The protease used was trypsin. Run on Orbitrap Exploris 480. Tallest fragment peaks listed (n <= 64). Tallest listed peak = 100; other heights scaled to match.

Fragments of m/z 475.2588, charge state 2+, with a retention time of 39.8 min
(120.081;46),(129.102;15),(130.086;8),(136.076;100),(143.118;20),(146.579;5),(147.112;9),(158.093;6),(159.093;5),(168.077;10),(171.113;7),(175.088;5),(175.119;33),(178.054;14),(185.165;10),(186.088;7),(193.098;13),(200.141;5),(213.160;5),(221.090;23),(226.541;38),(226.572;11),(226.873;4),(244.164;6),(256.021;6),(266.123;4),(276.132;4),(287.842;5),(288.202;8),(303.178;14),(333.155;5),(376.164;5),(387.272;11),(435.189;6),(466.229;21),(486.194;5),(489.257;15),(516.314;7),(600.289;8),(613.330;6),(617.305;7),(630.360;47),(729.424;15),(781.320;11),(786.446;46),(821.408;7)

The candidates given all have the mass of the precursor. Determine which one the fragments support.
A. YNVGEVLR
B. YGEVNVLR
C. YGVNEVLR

The answer is C. Compare the matched b and y ions: 5 for A, 6 for B and 8 for C.

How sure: 0.99
Identified fragments: immonium Y 136.076; y1-NH3 158.093; y1 175.119; int(VL-CO) 185.165; a2 193.098; int(VL) 213.160; b2 221.090; y2 288.202; y3 387.272; y4 516.314; y5-NH3 613.330; y5 630.360; y6 729.424; y7 786.446